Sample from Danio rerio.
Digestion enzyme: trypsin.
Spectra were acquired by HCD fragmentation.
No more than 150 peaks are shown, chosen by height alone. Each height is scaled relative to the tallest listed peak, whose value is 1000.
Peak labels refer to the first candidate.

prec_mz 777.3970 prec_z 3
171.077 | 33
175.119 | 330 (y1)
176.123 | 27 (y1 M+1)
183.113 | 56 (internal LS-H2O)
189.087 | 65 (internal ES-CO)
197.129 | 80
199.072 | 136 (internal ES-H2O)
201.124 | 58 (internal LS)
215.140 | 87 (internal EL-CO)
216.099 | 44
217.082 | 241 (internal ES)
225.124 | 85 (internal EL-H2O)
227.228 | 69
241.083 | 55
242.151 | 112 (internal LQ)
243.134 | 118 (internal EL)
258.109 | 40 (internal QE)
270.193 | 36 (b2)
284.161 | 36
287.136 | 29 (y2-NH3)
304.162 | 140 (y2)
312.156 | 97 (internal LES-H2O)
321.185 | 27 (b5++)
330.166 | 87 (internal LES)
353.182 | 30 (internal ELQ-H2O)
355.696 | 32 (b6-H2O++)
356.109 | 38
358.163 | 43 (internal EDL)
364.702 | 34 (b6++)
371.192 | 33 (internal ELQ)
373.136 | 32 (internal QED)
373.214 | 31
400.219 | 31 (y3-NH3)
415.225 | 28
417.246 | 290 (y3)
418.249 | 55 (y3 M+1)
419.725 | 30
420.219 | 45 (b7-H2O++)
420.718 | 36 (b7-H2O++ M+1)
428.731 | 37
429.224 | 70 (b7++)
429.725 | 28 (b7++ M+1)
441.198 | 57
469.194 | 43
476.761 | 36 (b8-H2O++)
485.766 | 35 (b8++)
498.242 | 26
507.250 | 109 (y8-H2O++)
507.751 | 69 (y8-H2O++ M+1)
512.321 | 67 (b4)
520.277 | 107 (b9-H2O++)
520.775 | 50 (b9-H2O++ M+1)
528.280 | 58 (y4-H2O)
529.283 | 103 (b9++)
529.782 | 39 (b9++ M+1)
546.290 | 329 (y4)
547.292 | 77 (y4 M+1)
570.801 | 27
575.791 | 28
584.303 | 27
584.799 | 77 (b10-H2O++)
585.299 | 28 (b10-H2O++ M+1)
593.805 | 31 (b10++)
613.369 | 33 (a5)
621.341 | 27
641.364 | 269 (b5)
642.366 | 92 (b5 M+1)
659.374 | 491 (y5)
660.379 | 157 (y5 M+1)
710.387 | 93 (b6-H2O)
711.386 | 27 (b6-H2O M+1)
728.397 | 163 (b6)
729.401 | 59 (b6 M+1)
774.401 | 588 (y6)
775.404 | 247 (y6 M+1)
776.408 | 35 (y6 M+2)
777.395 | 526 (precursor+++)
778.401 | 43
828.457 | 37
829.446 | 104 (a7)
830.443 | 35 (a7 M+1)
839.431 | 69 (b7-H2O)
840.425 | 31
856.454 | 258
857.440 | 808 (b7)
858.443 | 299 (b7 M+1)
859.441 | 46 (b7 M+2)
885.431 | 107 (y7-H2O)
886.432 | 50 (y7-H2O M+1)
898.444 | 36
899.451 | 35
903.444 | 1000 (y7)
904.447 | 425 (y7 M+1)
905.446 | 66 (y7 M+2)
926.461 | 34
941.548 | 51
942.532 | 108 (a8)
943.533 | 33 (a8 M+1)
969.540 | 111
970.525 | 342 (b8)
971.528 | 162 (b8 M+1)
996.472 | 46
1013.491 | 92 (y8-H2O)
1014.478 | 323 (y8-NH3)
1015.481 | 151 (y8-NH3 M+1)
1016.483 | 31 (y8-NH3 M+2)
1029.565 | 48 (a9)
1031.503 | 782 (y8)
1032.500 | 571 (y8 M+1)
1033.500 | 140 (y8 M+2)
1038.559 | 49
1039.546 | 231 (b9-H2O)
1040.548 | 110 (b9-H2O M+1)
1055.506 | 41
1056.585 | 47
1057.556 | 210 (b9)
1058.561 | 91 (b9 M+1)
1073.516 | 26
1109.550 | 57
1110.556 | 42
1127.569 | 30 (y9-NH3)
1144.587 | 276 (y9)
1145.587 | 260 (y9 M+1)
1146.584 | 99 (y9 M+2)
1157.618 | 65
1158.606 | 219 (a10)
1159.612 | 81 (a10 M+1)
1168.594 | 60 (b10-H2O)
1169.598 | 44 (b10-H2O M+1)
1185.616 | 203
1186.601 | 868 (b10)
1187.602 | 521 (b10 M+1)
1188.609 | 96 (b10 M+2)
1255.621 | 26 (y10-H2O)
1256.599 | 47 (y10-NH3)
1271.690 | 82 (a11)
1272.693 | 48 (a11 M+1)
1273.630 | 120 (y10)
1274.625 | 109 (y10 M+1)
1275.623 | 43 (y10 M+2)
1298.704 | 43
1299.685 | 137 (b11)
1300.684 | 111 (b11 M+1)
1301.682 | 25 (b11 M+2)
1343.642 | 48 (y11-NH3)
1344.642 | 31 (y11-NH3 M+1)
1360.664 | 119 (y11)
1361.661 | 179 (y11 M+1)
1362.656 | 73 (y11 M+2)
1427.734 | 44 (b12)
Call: IRELESQ[Deamidated]LSELQEDLELER
Certainty: 0.98
Next best: none found
Matched intensity: 89%; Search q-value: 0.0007; From protein: Myosin-9 isoform X1 (myh9b, A0AC58J082); Taxon: Danio rerio; Precursor neutral mass: 2329.169 Da; Residues the ladder does not order: I1-R2, E3-L4